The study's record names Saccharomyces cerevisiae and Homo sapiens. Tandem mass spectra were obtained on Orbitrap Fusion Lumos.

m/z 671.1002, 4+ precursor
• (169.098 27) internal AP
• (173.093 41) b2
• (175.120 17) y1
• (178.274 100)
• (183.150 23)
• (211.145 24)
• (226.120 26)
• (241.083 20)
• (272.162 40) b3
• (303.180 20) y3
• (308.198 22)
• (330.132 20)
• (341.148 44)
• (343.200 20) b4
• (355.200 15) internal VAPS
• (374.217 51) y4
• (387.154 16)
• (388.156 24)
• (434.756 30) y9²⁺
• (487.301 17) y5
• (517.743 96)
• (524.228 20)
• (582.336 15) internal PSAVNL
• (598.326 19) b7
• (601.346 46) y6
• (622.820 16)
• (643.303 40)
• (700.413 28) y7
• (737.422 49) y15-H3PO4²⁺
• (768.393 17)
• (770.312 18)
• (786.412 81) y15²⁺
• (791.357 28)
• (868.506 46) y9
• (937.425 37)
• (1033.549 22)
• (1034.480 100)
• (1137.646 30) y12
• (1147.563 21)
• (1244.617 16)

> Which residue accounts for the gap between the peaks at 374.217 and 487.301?
A residue mass of 113.084, that of leucine or isoleucine (L/I), matches the observed gap of 113.084.

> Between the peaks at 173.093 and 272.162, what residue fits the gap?
Difference 99.069, in line with valine (V) (residue mass 99.068).

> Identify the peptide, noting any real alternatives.
  TAVAPSAVNLADPRT[Phospho]PTAPAVNLAGAR (95%)

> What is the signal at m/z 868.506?
Ion: y9. m/z: 868.506. Corresponds to the last 9 residues (PAVNLAGAR), charge 1+.